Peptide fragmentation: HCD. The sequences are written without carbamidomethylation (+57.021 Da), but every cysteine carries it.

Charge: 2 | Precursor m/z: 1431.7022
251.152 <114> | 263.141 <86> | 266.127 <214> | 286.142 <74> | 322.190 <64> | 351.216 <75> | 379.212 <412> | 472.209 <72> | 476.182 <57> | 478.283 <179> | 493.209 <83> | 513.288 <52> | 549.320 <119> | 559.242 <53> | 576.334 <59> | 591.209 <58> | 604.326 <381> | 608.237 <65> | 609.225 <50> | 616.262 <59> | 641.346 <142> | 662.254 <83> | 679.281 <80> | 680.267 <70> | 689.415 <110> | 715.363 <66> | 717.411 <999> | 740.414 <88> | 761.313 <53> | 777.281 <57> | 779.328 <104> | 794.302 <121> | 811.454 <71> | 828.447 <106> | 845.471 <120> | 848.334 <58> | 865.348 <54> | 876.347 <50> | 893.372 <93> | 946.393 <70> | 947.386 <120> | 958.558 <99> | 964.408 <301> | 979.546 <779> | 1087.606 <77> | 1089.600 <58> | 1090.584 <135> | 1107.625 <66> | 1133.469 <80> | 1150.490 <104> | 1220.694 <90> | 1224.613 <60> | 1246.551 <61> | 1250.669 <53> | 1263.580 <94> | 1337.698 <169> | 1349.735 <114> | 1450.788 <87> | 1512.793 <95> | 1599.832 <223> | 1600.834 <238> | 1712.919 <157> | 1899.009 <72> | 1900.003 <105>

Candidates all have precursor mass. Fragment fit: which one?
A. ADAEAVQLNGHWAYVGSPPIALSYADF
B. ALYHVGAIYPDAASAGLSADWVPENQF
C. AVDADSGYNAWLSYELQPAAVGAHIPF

Answer: C, AVDADSGYNAWLSYELQPAAVGAHIPF.

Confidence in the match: very high
Fragment annotation: 251.15: internal HI, 263.14: y2, 266.13: internal GAH, 286.14: b3, 322.19: internal AHI, 379.21: internal GAHI, 472.21: b5, 513.29: y4, 559.24: b6, 616.26: b7, 641.35: y6, 740.41: y7, 761.31: b8-H2O, 779.33: b8, 811.45: y8, 876.35: b9-NH3, 893.37: b9, 946.39: b10-H2O, 947.39: b10-NH3, 964.41: b10, 979.55: y10, 1090.58: y11-NH3, 1133.47: b11-NH3, 1150.49: b11, 1220.69: y12, 1246.55: b12-NH3, 1263.58: b12, 1349.74: y13, 1512.79: y14, 1599.83: y15, 1600.83: y15 isotope, 1712.92: y16, 1899.01: y17, 1900.00: y17 isotope